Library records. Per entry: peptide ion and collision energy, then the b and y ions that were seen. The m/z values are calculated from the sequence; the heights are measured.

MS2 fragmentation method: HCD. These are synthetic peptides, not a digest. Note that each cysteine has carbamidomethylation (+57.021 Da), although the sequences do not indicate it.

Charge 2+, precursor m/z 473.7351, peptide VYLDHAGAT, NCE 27
• 120.066  24 (y1)
• 191.103  4 (y2)
• 248.124  1 (y3)
• 263.139  50 (b2)
• 314.658  1 (b5^2)
• 319.161  2 (y4)
• 342.669  1 (y7^2)
• 350.177  1 (b6^2)
• 376.223  2 (b3)
• 378.687  2 (b7^2)
• 414.206  2 (b8^2)
• 424.201  8 (y8^2)
• 456.220  14 (y5)
• 491.250  1 (b4)
• 571.247  19 (y6)
• 628.309  2 (b5)
• 684.331  100 (y7)
• 699.346  2 (b6)
• 756.367  6 (b7)
• 827.405  12 (b8)
• 847.394  43 (y8)

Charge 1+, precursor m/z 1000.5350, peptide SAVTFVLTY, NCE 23
• 258.145  2 (b3)
• 283.129  3 (y2)
• 359.193  6 (b4)
• 396.213  3 (y3)
• 495.281  5 (y4)
• 506.261  40 (b5)
• 605.329  100 (b6)
• 642.350  7 (y5)
• 718.413  66 (b7)
• 743.397  7 (y6)
• 819.461  53 (b8)
• 842.466  2 (y7)

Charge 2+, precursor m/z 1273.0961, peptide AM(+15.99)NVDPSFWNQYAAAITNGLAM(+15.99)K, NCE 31
• 219.080  72 (b2)
• 294.148  24 (y2)
• 333.123  100 (b3)
• 365.185  36 (y3)
• 432.191  80 (b4)
• 535.291  21 (y5)
• 547.218  68 (b5)
• 731.303  24 (b7)
• 750.381  83 (y7)
• 863.466  24 (y8)
• 878.371  26 (b8)
• 934.503  43 (y9)
• 1005.540  29 (y10)
• 1076.577  30 (y11)
• 1239.640  42 (y12)

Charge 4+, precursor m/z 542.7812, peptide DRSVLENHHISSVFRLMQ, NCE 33
• 147.076  82 (y1)
• 272.135  3 (b2)
• 278.117  10 (y2)
• 347.689  2 (y5^2)
• 359.167  5 (b3)
• 363.513  3 (b9^3)
• 401.207  4 (b10^3)
• 430.218  29 (b11^3)
• 458.236  29 (b4)
• 459.229  16 (b12^3)
• 476.236  14 (b8^2)
• 544.765  100 (b9^2)
• 547.302  20 (y4)
• 571.320  17 (b5)
• 593.308  77 (b15^3)
• 601.307  38 (b10^2)
• 609.327  3 (y10^2)
• 631.003  51 (b16^3)
• 644.823  22 (b11^2)
• 674.683  51 (b17^3)
• 677.856  4 (y11^2)
• 688.339  22 (b12^2)
• 694.370  83 (y5)
• 700.362  11 (b6)
• 734.878  3 (y12^2)
• 793.439  15 (y6)
• 814.405  9 (b7)
• 880.471  14 (y7)
• 889.458  3 (b15^2)
• 951.464  33 (b8)
• 967.503  9 (y8)
• 1080.587  3 (y9)

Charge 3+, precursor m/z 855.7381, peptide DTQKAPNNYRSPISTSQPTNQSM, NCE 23
• 150.058  6 (y1)
• 217.082  1 (b2)
• 237.090  13 (y2)
• 365.149  6 (y3)
• 479.192  3 (y4)
• 544.273  6 (b5)
• 594.791  6 (b10^2)
• 638.307  3 (b11^2)
• 677.292  57 (y6)
• 743.376  24 (b13^2)
• 786.892  8 (b14^2)
• 805.351  3 (y7)
• 837.416  14 (b15^2)
• 880.932  10 (b16^2)
• 892.383  3 (y8)
• 944.961  100 (b17^2)
• 1044.011  11 (b19^2)
• 1080.463  3 (y10)
• 1101.033  14 (b20^2)
• 1165.062  16 (b21^2)

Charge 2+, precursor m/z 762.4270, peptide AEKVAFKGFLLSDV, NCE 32
• 118.086  21 (y1)
• 201.087  25 (b2)
• 233.113  53 (y2)
• 320.145  29 (y3)
• 329.182  33 (b3)
• 428.250  100 (b4)
• 433.229  15 (y4)
• 489.774  5 (b9^2)
• 499.287  42 (b5)
• 546.313  19 (y5)
• 546.316  19 (b10^2)
• 602.858  13 (b11^2)
• 646.356  37 (b6)
• 662.387  21 (y12^2)
• 703.888  27 (b13^2)
• 726.909  3 (y13^2)
• 774.451  17 (b7)
• 831.472  8 (b8)
• 878.498  26 (y8)
• 978.541  20 (b9)
• 1025.567  25 (y9)
• 1091.625  37 (b10)
• 1096.604  62 (y10)
• 1195.672  29 (y11)
• 1204.709  30 (b11)
• 1291.741  7 (b12)
• 1323.767  5 (y12)
• 1406.768  3 (b13)

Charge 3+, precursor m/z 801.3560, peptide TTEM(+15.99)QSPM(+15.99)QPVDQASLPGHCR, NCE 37
• 175.119  5 (y1)
• 203.103  7 (b2)
• 236.608  2 (y3^2)
• 265.119  1 (y4^2)
• 313.645  17 (y5^2)
• 332.145  6 (b3)
• 335.150  8 (y2)
• 370.187  1 (y6^2)
• 472.209  5 (y3)
• 479.181  6 (b4)
• 529.230  13 (y4)
• 570.764  1 (y10^2)
• 607.239  4 (b5)
• 620.299  3 (y11^2)
• 626.283  100 (y5)
• 668.825  6 (y12^2)
• 694.271  7 (b6)
• 739.367  13 (y6)
• 791.324  1 (b7)
• 826.399  34 (y7)
• 854.898  3 (y15^2)
• 897.436  23 (y8)
• 938.359  2 (b8)
• 1025.495  20 (y9)
• 1066.418  3 (b9)
• 1140.521  25 (y10)
• 1239.590  5 (y11)
• 1336.643  25 (y12)
• 1464.701  2 (y13)

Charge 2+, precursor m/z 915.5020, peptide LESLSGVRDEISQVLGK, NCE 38
• 147.113  34 (y1)
• 204.134  100 (y2)
• 243.134  44 (b2)
• 317.218  57 (y3)
• 330.166  27 (b3)
• 416.287  10 (y4)
• 543.775  5 (b10^2)
• 600.317  6 (b11^2)
• 757.396  11 (b14^2)
• 957.500  24 (b9)
• 1086.543  53 (b10)
• 1199.627  16 (b11)
• 1286.659  28 (b12)
• 1300.722  7 (y12)
• 1387.754  13 (y13)
• 1414.717  61 (b13)
• 1513.786  14 (b14)
• 1626.870  9 (b15)
• 1683.891  6 (b16)